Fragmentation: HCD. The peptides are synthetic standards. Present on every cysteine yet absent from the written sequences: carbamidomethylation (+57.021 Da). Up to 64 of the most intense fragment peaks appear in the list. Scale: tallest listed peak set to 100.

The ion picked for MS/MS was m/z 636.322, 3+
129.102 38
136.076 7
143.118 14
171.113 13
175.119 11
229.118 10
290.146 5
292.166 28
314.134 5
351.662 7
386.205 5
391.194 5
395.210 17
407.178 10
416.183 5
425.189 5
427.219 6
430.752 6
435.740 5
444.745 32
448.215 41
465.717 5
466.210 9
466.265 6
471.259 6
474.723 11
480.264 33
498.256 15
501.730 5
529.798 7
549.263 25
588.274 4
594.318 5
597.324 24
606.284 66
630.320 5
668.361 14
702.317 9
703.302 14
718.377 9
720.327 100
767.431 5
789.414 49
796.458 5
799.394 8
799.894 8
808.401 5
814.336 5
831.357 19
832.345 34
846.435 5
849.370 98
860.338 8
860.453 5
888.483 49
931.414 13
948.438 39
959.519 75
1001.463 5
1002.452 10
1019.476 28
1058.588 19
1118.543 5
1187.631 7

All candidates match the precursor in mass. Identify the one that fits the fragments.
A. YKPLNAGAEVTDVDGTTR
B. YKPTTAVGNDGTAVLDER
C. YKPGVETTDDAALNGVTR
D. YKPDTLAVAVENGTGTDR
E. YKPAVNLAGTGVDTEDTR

D, i.e. YKPDTLAVAVENGTGTDR. The counts of b and y ions that match are 5 for A, 4 for B, 3 for C, 26 for D and 4 for E.

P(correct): 98%
Ion assignments: immonium Y 136.076, AV-CO internal 143.118, AV internal 171.113, y1 175.119, VE internal 229.118, y2 290.146, b2 292.166, PDT internal 314.134, y7-H2O++ 351.662, b7-H2O++ 386.205, y3 391.194, b7++ 395.210, y8-H2O++ 416.183, y8++ 425.189, PDTL internal 427.219, b8-H2O++ 435.740, b8++ 444.745, y4 448.215, y9-H2O++ 465.717, y9-NH3++ 466.210, b9-H2O++ 471.259, y9++ 474.723, b9++ 480.264, PDTLA internal 498.256, y10-NH3++ 501.730, b10++ 529.798, y5 549.263, b11++ 594.318, PDTLAV internal 597.324, y6 606.284, precursor-H2O+++ 630.320, y7-H2O 702.317, y7-NH3 703.302, b6 718.377, y7 720.327, b7 789.414, y16-H2O++ 799.394, y16-NH3++ 799.894, y16++ 808.401, y8-H2O 831.357, y8-NH3 832.345, y8 849.370, b8 888.483, y9-NH3 931.414, y9 948.438, b9 959.519, y10-H2O 1001.463, y10-NH3 1002.452, y10 1019.476, b10 1058.588, y11 1118.543, b11 1187.631